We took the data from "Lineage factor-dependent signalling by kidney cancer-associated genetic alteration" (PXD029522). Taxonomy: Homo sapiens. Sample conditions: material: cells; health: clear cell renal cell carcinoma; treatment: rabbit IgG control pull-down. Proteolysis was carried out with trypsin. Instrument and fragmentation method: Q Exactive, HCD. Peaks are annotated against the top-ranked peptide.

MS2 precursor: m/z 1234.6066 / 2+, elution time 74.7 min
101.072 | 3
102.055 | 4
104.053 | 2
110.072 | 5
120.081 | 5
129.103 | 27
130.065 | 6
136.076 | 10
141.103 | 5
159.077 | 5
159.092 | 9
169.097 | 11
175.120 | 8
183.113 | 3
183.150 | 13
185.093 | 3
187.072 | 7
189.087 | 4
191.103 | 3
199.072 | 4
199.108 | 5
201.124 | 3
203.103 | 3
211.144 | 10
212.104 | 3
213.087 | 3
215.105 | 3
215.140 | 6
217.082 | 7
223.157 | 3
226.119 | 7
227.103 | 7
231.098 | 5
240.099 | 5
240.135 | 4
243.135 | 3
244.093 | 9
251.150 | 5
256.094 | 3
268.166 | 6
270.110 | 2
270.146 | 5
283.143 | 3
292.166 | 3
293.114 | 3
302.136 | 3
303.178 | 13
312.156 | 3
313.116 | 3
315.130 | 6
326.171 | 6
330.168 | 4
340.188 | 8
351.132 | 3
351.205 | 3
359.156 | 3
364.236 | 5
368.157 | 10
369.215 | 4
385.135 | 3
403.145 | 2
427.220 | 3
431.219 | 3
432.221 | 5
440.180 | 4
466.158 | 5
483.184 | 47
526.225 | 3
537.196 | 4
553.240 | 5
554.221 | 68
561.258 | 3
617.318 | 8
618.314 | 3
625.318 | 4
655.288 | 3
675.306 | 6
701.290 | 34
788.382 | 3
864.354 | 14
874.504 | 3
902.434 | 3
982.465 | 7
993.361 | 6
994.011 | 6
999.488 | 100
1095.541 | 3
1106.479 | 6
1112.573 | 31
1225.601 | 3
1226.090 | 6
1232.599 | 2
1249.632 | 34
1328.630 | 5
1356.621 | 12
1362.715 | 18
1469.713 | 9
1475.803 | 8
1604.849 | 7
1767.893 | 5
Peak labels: 175.120 y1 +R; 303.178 y2 +Q; 432.221 y3 +E; 561.258 y4 +E; 675.306 y5 +N; 902.434 y7 +NL; 999.488 y8 +P; 1112.573 y9 +L; 1249.632 y10 +H; 625.318 y10^2; 1362.715 y11 +L; 1475.803 y12 +I; 1604.849 y13 +E; 1767.893 y14 +Y; 483.184 b4; 554.221 b5 +A; 701.290 b6 +F; 864.354 b7 +Y; 1106.479 b9 +EI; 1356.621 b11 +LH; 1469.713 b12 +L; 982.465 y8-NH3; 1095.541 y9-NH3; 1232.599 y10-NH3; 240.099 b2-H2O; 368.157 b3-H2O; 466.158 b4-NH3; 537.196 b5-NH3; 102.055 a1; 526.225 a5; 1328.630 a11; 1225.601 parent-H2O^2; 1226.090 parent-NH3^2; 183.150 LP-CO internal; 211.144 LP internal; 212.104 PN internal; 215.140 EI-CO internal; 223.157 LH-CO internal; 243.135 EI internal; 244.093 NE internal; 251.150 LH internal; 293.114 YE internal; 364.236 ILH internal; 440.180 FYE internal; 101.072 Q immonium; 110.072 H immonium; 120.081 F immonium; 136.076 Y immonium
Peptide call: EQQN(-17.03)AFYEILHLPNLNEEQR (prob. 0.55); else EQQ(-17.03)NAFYEILHLPNLNEEQR (prob. 0.15); else none of these (prob. 0.30)
Precursor neutral mass: 2467.199 Da